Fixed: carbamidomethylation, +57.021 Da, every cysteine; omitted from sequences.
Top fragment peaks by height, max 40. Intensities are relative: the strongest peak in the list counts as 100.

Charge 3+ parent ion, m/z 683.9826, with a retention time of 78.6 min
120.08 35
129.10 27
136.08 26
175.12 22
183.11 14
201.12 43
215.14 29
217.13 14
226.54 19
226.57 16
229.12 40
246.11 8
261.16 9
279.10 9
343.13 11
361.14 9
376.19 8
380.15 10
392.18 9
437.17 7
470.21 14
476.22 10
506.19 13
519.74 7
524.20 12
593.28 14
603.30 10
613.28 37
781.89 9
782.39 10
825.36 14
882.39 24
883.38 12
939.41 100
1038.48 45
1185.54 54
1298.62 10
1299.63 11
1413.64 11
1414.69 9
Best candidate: IDSGTYDIFVGGPDHWDR
Est. probability: 99%
Other candidates: none
Modified residues: none; Elemental formula: C92H128N24O30; Monoisotopic mass: 2048.9228 Da; Intensity explained: 74%; From protein: Fervidolysin (fls, Q93LQ6); Residues: 521-538; Protein's organism: Fervidobacterium pennivorans; Measured neutral mass: 2048.926 Da; Cleavage: one end was not made by the enzyme; Stretches of unproven order: I1-D2, S3-Y6, P13-D14, W16-D17
Assigned peaks:
immonium F: 120.08
immonium Y: 136.08
y(1): 175.12
a(2): 201.12
b(2): 229.12
internal SGT: 246.11
internal IF: 261.16
internal YD: 279.10
internal DSGT: 361.14
internal DIF: 376.19
internal TYD: 380.15
internal YDI: 392.18
internal GTYD: 437.17
y(8)++: 470.21
y(3): 476.22
y(9)++: 519.74
y(10)++: 593.28
y(4): 613.28
y(6): 825.36
y(7): 882.39
y(8): 939.41
y(9): 1038.48
y(10): 1185.54
y(11): 1298.62
y(11) iso1: 1299.63
y(12): 1413.64

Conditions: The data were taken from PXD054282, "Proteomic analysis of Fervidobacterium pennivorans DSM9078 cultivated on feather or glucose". The origin of the sample is Fervidobacterium pennivorans DSM 9078. Sample conditions: strain: DSM 9078; genome: CP003260. Proteolytic enzyme: trypsin. Instrument = Orbitrap Exploris 480.